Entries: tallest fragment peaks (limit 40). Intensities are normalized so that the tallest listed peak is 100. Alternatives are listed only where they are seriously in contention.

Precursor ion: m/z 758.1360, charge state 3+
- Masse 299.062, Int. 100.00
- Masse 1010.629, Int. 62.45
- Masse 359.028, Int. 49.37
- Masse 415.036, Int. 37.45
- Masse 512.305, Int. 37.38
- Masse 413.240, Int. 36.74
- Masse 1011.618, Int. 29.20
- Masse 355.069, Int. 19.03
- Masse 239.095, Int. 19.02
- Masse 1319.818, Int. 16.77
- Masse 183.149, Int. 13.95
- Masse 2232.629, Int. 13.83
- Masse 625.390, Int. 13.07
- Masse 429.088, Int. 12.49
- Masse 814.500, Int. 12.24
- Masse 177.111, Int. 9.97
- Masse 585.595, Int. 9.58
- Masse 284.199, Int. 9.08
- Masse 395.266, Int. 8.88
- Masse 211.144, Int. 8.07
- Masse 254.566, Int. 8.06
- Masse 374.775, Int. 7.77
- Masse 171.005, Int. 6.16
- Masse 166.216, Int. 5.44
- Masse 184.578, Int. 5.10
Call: (cam)-IIEVLQISPIVPVVVIENIK
Match probability: 40%
Next best: another sequence or form, 60%
Observed mass: 2271.386 Da
Matched peaks:
- Masse 299.062, Int. 100.00 <unknown>
- Masse 1010.629, Int. 62.45 <y9>
- Masse 359.028, Int. 49.37 <unknown>
- Masse 415.036, Int. 37.45 <unknown>
- Masse 512.305, Int. 37.38 <b4>
- Masse 413.240, Int. 36.74 <b3>
- Masse 1011.618, Int. 29.20 <unknown>
- Masse 355.069, Int. 19.03 <unknown>
- Masse 239.095, Int. 19.02 <unknown>
- Masse 1319.818, Int. 16.77 <y12>
- Masse 183.149, Int. 13.95 <unknown>
- Masse 2232.629, Int. 13.83 <unknown>
- Masse 625.390, Int. 13.07 <b5>
- Masse 429.088, Int. 12.49 <unknown>
- Masse 814.500, Int. 12.24 <y7>
- Masse 177.111, Int. 9.97 <unknown>
- Masse 585.595, Int. 9.58 <unknown>
- Masse 284.199, Int. 9.08 <b2>
- Masse 395.266, Int. 8.88 <int VPVV>
- Masse 211.144, Int. 8.07 <unknown>
- Masse 254.566, Int. 8.06 <unknown>
- Masse 374.775, Int. 7.77 <unknown>
- Masse 171.005, Int. 6.16 <unknown>
- Masse 166.216, Int. 5.44 <unknown>
- Masse 184.578, Int. 5.10 <unknown>

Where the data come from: Conditions of this sample: organism: Helicobacter pylori. Enzyme: trypsin.